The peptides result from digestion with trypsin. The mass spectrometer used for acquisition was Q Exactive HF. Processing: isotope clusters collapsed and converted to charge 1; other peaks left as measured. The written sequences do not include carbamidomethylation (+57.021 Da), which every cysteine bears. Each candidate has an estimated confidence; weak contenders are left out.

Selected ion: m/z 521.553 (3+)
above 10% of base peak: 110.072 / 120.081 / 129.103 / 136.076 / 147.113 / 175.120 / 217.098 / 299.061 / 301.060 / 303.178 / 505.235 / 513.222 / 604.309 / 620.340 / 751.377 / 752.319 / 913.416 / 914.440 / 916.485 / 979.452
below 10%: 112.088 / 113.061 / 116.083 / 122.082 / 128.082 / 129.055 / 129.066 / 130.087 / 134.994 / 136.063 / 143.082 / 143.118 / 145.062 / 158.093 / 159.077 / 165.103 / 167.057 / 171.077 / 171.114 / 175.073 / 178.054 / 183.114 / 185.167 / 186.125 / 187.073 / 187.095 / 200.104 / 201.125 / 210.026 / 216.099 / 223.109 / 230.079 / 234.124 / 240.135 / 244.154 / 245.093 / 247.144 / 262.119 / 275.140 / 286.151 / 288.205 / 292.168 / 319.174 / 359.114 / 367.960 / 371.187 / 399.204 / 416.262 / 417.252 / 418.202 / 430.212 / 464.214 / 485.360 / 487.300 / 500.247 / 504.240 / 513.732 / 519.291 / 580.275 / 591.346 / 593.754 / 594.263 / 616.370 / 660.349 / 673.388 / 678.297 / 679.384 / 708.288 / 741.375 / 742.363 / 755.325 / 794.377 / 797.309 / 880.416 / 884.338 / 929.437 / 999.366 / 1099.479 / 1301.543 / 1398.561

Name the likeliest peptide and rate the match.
{"FNDSGEGDHVSDQR": "near certain, 99%"}

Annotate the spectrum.
110.072,imm(H)
112.088,imm(R-NH3)
120.081,imm(F)
158.093,y1-NH3
175.120,y1
234.124,a2
245.093,b2-NH3
262.119,b2
286.151,y2-NH3
303.178,y2
371.187,y6++
418.202,y3
505.235,y4
513.222,y9-NH3++
593.754,y11++
604.309,y5
708.288,y13++
741.375,y6
913.416,y8
1099.479,y10
1301.543,y12
1398.561,y13-NH3

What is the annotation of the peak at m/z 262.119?
m/z 262.119 is due to b2, that is, the first 2 residues (FN), charge 1+.